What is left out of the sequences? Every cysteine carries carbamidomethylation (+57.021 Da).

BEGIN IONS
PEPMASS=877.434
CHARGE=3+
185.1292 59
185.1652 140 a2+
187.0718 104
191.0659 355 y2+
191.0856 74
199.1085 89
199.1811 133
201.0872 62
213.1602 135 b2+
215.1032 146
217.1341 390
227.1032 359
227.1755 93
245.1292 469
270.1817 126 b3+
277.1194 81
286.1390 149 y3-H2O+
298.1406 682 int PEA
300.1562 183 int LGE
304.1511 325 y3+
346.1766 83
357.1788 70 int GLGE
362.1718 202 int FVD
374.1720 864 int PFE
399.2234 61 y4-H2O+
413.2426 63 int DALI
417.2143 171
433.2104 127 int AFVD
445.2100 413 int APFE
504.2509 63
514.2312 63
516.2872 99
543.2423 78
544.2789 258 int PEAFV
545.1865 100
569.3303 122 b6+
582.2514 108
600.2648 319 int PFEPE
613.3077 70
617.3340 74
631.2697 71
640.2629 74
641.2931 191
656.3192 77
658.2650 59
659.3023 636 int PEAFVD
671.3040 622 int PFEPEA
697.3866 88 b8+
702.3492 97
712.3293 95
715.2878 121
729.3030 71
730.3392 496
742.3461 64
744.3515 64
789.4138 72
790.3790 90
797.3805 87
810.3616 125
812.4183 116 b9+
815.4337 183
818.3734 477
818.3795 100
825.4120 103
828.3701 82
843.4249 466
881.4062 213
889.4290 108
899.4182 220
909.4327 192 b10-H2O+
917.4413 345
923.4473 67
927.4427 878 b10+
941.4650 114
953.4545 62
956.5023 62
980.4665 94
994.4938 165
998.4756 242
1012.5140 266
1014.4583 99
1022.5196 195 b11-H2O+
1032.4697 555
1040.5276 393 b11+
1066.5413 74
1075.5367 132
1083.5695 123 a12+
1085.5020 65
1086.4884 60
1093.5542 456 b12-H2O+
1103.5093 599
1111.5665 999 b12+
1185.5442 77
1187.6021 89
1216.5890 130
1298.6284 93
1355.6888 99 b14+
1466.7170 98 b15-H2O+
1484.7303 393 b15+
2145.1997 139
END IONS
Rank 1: LVGLGEGADDLAPFEPEAFVDALIGD (confidence 90%)
Modified residues: none
Theoretical neutral mass: 2629.2799 Da
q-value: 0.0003
Protein match: Signal recognition particle receptor FtsY (ftsY, A0ABY3YXN3)
Location: 384-409
Measured neutral mass: 2629.280 Da

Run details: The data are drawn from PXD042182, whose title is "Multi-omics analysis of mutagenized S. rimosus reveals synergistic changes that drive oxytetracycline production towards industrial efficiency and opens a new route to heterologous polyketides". Taxonomy: Streptomyces rimosus subsp. rimosus. Sample conditions: material: cells. Digested with trypsin. Spectra were acquired on Q Exactive HF. Fragment peaks have been charge-reduced to 1+ wherever their charge could be determined.